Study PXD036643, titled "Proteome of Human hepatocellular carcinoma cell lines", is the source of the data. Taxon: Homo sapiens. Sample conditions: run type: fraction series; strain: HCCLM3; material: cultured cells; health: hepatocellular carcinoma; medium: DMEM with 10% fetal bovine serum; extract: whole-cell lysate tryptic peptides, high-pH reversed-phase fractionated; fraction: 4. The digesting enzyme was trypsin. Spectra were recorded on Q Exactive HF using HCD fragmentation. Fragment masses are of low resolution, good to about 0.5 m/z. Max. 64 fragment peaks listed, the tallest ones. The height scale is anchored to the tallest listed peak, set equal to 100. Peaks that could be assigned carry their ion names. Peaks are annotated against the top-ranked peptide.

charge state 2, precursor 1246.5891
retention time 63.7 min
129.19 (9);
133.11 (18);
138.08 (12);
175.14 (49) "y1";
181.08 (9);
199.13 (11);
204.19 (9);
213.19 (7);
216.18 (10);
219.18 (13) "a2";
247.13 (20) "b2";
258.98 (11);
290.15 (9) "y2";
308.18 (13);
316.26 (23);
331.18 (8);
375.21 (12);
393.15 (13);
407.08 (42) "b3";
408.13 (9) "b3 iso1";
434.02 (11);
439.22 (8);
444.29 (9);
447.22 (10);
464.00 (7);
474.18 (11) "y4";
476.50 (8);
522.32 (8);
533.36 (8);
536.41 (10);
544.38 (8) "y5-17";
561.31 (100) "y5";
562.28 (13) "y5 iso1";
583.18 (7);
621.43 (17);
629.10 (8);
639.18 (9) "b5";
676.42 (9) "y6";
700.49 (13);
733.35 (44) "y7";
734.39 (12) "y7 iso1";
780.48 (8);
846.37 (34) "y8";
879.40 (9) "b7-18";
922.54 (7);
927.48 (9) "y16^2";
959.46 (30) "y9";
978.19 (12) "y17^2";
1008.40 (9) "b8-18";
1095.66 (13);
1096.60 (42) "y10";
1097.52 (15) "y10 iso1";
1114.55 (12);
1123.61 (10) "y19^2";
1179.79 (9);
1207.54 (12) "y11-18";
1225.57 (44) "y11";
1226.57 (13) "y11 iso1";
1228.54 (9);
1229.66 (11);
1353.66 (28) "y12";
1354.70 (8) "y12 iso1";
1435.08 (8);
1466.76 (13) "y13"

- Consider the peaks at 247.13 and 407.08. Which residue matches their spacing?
  A residue mass of 160.03, that of cysteine (C) with carbamidomethylation, matches the observed gap of 159.95.

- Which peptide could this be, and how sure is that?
  VFC[Carbamidomethyl]MTEEELKEHLLGDSAIDR, probability 0.99